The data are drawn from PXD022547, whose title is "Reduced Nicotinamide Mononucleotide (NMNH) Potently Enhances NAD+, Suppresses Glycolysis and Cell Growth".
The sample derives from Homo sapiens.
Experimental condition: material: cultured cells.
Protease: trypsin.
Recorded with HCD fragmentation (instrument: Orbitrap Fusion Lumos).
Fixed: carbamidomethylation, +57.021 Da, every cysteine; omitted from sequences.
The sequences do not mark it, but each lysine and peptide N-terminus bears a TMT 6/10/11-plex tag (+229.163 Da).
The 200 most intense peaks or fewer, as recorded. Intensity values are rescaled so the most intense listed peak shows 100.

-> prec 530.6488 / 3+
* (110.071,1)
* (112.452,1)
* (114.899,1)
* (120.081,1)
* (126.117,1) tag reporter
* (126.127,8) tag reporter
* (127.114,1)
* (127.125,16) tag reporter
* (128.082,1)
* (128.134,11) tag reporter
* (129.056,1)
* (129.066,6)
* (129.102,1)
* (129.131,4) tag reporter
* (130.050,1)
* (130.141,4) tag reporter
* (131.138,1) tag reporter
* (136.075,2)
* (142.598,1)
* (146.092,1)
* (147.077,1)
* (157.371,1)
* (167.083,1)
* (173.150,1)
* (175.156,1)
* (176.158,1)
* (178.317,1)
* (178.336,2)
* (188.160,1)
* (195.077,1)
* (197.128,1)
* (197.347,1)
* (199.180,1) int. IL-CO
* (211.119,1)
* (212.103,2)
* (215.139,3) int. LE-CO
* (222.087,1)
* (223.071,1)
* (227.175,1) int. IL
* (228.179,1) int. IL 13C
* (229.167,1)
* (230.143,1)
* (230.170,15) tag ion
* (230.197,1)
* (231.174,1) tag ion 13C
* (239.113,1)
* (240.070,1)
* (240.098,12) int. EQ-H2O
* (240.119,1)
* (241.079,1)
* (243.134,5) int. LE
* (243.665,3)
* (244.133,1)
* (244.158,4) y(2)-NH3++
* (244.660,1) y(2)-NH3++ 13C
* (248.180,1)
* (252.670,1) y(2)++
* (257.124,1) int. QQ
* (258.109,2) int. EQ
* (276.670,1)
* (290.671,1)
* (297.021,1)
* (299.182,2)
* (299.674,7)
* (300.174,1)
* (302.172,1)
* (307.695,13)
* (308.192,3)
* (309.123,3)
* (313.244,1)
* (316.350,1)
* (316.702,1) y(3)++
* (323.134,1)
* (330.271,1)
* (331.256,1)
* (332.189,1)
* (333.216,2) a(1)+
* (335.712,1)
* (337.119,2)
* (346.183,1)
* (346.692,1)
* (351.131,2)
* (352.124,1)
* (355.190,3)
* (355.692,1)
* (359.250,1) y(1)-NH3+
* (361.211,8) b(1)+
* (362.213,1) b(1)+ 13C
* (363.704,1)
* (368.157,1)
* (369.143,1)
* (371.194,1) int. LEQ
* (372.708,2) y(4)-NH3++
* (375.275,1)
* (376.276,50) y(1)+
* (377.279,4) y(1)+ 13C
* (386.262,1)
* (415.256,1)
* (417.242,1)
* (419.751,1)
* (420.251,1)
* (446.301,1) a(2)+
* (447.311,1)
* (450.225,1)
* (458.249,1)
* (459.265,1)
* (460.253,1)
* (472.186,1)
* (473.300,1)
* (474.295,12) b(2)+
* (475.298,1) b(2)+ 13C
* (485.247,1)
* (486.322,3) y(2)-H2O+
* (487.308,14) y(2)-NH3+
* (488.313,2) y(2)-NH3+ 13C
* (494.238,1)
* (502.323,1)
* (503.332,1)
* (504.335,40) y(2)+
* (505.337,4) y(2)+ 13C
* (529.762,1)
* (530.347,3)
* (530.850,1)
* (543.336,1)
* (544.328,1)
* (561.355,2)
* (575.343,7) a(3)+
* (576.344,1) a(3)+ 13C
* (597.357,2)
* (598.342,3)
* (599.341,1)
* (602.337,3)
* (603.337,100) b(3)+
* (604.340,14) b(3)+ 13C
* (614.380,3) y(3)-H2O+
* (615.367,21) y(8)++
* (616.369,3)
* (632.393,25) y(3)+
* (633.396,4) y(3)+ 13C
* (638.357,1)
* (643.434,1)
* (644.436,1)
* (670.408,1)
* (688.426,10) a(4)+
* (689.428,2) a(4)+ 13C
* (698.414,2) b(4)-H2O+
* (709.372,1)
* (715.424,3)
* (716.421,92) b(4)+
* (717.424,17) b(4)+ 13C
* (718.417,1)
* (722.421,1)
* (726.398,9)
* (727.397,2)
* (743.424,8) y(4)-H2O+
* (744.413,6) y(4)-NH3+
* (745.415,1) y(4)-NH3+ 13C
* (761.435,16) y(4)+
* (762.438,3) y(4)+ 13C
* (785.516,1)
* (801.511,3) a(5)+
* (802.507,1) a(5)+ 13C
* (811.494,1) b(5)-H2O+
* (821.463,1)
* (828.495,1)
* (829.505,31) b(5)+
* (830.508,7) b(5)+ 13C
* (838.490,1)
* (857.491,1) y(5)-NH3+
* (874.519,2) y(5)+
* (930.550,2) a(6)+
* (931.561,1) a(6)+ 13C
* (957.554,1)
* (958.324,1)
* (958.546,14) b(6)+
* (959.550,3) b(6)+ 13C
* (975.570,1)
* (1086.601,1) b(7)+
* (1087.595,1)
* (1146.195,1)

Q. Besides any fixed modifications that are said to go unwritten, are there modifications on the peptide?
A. No, nothing to report.

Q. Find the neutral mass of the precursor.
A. Neutral mass = 3 × (m/z − 1.00728) = 1588.925 Da.

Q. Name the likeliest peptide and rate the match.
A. MLEILEQQK
Certainty: 0.99
Next best: nothing close

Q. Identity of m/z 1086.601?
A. m/z: 1086.601 | Ion: b(7)+ | Description: the first 7 residues (MLEILEQ), charge 1+

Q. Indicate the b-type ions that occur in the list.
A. b1, b2, b3, b4, b5, b6 and b7.

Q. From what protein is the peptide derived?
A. Uridine 5'-monophosphate synthase (UMPS, P11172), residues 179 to 187.